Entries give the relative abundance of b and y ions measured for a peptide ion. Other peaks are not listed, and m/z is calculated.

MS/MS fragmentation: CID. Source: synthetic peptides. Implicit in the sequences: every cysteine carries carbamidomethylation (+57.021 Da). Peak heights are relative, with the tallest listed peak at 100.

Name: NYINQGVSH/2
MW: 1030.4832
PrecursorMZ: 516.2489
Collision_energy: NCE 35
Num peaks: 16
156.0768 2 y1
243.1088 8 y2
278.1135 37 b2
342.1772 3 y3
377.6957 2 y7++
391.1976 42 b3
399.1987 14 y4
459.2274 12 y8++
505.2405 3 b4
527.2573 3 y5
633.2991 5 b5
641.3002 72 y6
690.3206 1 b6
754.3842 100 y7
789.3890 3 b7
876.4210 2 b8

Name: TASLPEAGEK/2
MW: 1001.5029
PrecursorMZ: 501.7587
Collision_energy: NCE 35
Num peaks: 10
173.0921 23 b2
260.1241 8 b3
315.6583 4 y6++
373.2082 15 b4
404.2140 2 y4
415.7163 4 y8++
630.3093 93 y6
743.3934 12 y7
830.4254 100 y8
856.4047 2 b9

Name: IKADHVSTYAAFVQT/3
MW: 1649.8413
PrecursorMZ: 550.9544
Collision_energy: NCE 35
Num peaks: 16
242.1863 1 b2
248.1241 3 y2
332.6925 5 b6++
347.1925 1 y3
376.2085 5 b7++
426.7323 4 b8++
494.2609 3 y4
508.2640 13 b9++
543.7825 4 b10++
565.2980 3 y5
579.3011 14 b11++
652.8353 52 b12++
664.3777 1 b6
702.3695 56 b13++
751.4097 1 b7
766.3988 100 b14++

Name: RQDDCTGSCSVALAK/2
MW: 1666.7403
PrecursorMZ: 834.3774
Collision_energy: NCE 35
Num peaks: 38
285.1670 4 b2
331.2340 13 y3
400.1939 36 b3
402.2711 26 y4
417.1640 2 b7++
418.2207 4 y8++
446.7315 1 y9++
460.6800 8 b8++
497.2553 4 y10++
501.3395 7 y5
515.2208 100 b4
540.6953 4 b9++
577.2706 1 y11++
584.2113 14 b10++
588.3715 11 y6
633.7455 19 b11++
634.7841 4 y12++
669.2641 60 b12++
675.2515 12 b5
692.2976 1 y13++
725.8061 9 b13++
748.4022 11 y7
756.3268 2 y14++
761.3246 16 b14++
776.2992 17 b6
892.4557 9 y9
920.3527 18 b8
993.5034 5 y10
1080.3833 12 b9
1153.5341 91 y11
1167.4154 16 b10
1266.4838 42 b11
1268.5609 42 y12
1337.5209 60 b12
1383.5879 4 y13
1450.6050 56 b13
1511.6465 3 y14
1521.6421 42 b14

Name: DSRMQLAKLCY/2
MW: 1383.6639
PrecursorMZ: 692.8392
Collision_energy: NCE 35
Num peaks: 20
342.1118 32 y2
359.1674 3 b3
455.1959 17 y3
465.7449 2 b8++
490.2079 4 b4
513.7592 22 y8++
522.2869 31 b9++
583.2908 22 y4
591.8098 3 y9++
602.3022 42 b10++
618.2664 14 b5
635.3257 100 y10++
654.3279 17 y5
731.3505 24 b6
767.4120 6 y6
802.3876 57 b7
895.4706 2 y7
930.4825 66 b8
1026.5111 12 y8
1043.5667 48 b9

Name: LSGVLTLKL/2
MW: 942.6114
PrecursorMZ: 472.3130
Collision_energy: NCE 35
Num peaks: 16
201.1234 33 b2
258.1448 5 b3
260.1969 26 y2
343.7442 23 y6++
357.2133 50 b4
372.2549 2 y7++
373.2809 15 y3
406.7657 85 b8++
415.7709 6 y8++
571.3450 13 b6
587.4127 83 y5
684.4291 45 b7
686.4811 6 y6
743.5026 100 y7
812.5240 55 b8
830.5346 32 y8